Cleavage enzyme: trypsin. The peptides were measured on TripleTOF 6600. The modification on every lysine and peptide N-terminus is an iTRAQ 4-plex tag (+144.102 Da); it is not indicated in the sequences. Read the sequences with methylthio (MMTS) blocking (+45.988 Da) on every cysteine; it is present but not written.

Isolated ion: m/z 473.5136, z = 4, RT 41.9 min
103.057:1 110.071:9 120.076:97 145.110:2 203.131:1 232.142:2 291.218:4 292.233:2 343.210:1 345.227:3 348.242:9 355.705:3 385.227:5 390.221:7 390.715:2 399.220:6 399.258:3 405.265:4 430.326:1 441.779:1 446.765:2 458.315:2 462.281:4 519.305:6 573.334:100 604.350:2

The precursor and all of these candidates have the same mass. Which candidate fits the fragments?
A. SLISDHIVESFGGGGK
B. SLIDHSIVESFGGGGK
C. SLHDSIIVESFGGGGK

It is B, SLIDHSIVESFGGGGK. Count the b and y ions that match: 10 for A, 12 for B and 10 for C.

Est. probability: 99%
Peaks accounted for: b4+ 573.334, imm(H) 110.071, y2+ 348.242, b6-H2O++ 390.221, b6++ 399.220, y5+ 519.305, y3+ 405.265, y1+ 291.218, y4+ 462.281, b2+ 345.227, b5++ 355.705, whole tag 145.110, b1+ 232.142, b7-H2O++ 446.765, b3+ 458.315, a3+ 430.326, y3++ 203.131